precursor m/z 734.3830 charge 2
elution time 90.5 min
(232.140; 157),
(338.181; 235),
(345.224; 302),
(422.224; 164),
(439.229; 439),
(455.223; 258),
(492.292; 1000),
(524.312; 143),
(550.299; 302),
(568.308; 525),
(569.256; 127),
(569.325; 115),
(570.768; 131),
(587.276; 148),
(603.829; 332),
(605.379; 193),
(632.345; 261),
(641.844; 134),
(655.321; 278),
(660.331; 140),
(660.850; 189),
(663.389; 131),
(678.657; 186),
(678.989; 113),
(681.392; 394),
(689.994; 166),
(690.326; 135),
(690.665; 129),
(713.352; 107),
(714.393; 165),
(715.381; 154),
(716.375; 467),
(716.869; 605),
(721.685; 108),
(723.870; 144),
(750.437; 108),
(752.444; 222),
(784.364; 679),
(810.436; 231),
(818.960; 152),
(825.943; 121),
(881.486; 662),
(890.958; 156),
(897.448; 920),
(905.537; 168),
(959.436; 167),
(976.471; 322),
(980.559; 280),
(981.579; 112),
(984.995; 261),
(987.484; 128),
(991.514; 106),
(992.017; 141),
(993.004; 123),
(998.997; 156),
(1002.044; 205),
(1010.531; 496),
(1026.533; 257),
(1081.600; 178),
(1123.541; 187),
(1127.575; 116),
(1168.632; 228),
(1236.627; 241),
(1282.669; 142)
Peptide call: NANSTVEFLFLGR
Est. probability: 99%
Also possible: n/a
Formula: C66H102N18O20 | Share of listed intensity explained: 29% | Observed mass: 1466.751 Da
Fragment ions: y(2) = 232.140 | y(3) = 345.224 | y(4) = 492.292 | b(6) = 587.276 | y(5) = 605.379 | y(11) 2+ = 641.844 | y(6) = 752.444 | y(7) = 881.486 | b(9)-NH3 = 959.436 | b(9) = 976.471 | y(8) = 980.559 | y(9) = 1081.600 | b(10) = 1123.541 | y(10) = 1168.632 | b(11) = 1236.627 | y(11) = 1282.669

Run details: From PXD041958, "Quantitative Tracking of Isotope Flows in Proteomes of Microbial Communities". Chemoautotrophic acid mine drainage biofilms grown in laboratory bioreactors with (15NH4)2SO4 as nitrogen source; whole-cell protein extract digested and analysed by LC-MS/MS on an LTQ Orbitrap Velos with Orbitrap MS2. The sample: organism: acid mine drainage microbial community; material: biofilm; time: time point 0; setting: laboratory bioreactor, 40 °C, aerobic. Proteins were proteolysed with trypsin. The instrument in this experiment was LTQ Orbitrap Velos; ions were fragmented by CID.